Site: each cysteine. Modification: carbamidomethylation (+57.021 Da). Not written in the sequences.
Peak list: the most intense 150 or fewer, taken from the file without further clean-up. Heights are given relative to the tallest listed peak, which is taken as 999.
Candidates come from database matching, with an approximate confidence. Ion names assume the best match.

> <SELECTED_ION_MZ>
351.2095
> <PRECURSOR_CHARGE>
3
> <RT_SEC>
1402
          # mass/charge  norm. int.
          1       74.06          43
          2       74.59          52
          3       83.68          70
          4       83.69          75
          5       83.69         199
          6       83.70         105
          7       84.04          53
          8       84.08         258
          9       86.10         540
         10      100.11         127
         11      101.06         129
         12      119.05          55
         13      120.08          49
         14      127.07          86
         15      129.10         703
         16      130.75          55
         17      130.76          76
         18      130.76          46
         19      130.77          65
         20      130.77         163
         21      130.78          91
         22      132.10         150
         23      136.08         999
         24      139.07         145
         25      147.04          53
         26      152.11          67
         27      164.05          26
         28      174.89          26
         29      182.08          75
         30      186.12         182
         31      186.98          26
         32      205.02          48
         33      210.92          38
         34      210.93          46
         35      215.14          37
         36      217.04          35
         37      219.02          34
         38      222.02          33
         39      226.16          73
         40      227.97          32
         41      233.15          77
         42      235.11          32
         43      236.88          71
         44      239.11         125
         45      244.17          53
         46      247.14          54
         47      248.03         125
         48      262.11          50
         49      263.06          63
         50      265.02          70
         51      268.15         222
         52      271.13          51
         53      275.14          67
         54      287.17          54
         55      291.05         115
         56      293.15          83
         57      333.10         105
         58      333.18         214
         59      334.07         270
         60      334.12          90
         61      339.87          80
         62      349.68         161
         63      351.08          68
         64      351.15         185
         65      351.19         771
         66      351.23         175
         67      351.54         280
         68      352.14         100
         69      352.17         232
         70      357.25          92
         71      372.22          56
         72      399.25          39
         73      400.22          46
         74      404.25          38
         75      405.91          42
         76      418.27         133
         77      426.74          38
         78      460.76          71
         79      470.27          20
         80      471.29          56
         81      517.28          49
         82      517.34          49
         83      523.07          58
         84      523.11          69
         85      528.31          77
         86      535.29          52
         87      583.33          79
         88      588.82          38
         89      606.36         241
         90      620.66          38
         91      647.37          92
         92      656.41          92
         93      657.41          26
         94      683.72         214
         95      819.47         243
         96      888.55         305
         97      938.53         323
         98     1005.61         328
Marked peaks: {"132.10": "y1", "233.15": "y2", "418.27": "y4", "517.34": "y5", "888.55": "y8", "535.29": "b4", "268.15": "b4²⁺", "819.47": "b7", "460.76": "b8²⁺", "215.14": "y2-H2O", "275.14": "b2-NH3", "517.28": "b4-H2O", "287.17": "GKT internal", "372.22": "KKD internal", "400.22": "KDVG internal", "471.29": "KKDV internal", "74.06": "imm T", "84.08": "imm K-NH3", "86.10": "imm L/I", "136.08": "imm Y"}
Proposed peptide: YKKDVGKTL
Confidence: very strong
Not ruled out: n/a
Theoretical neutral mass: 1050.6073 Da
Precursor mass error: -0.6 ppm
Share of listed intensity explained: 29%
Backbone bonds with an ion: 5 of 8
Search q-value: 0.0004
Organism: Homo sapiens

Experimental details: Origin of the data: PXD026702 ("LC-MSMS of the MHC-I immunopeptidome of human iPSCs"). Source species: Homo sapiens. The samples were not digested with a protease. The mass spectrometer was Q Exactive HF.